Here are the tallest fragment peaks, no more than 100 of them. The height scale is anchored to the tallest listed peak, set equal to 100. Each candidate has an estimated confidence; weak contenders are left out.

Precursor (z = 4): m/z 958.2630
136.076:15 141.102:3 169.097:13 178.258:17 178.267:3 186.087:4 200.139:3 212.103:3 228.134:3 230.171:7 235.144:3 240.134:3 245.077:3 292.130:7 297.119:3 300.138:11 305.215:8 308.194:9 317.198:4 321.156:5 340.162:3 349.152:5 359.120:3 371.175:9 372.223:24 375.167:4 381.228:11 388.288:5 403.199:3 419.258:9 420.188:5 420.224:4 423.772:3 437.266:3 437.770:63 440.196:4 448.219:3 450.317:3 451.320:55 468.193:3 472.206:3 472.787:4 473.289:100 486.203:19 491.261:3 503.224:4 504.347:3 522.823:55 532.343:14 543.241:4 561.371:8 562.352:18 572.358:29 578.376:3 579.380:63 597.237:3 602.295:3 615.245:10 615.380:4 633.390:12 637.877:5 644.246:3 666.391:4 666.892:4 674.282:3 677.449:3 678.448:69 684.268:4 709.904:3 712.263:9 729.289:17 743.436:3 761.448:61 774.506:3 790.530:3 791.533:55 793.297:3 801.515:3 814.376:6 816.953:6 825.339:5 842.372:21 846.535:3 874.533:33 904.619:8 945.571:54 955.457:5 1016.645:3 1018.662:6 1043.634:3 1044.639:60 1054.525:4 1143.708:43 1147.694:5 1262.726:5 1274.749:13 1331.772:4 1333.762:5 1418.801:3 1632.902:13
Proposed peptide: [TMTpro]-NITQIAVVMGSC[Carbamidomethyl]TAGGAYVPAMADENIIVQK[TMTpro] [0.99]
PTMs: a TMTpro tag on the N-terminus, carbamidomethylation on C12 and a TMTpro tag on K31 | Monoisotopic mass: 3829.0073 Da | Mass error: +4.1 ppm | Intensity explained: 60% | Bonds covered: 21 of 30 | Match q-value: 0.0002 | Protein's organism: Mus musculus | Order not fixed by the main ion series: C12-V19, P20-M22
Fragment matches:
451.320  y1
579.380  y2
678.448  y3
791.533  y4
904.619  y5
1018.662  y6
1147.694  y7
1262.726  y8
1333.762  y9
1632.902  y12
816.953  y12^2+
419.258  b1
532.343  b2
633.390  b3
761.448  b4
874.533  b5
945.571  b6
1044.639  b7
1143.708  b8
1274.749  b9
1331.772  b10
1418.801  b11
561.371  y2-18
562.352  y2-17
774.506  y4-17
615.380  b3-18
743.436  b4-18
504.347  a2
846.535  a5
1016.645  a7
141.102  internal PA-28
169.097  internal PA
186.087  internal AGG
200.139  internal NI-28
228.134  internal NI
245.077  internal DE
292.130  internal GAY
300.138  internal PAM
349.152  internal GGAY
359.120  internal DEN
371.175  internal PAMA
375.167  internal VMGS
472.206  internal DENI
486.203  internal PAMAD
615.245  internal PAMADE
136.076  immonium Y
305.215  whole tag

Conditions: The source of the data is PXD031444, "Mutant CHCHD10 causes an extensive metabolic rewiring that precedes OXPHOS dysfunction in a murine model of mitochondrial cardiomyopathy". Sample origin: Mus musculus. Sample conditions: material: heart. The protease used was trypsin. MS2 spectra: HCD, acquired on Orbitrap Fusion Lumos.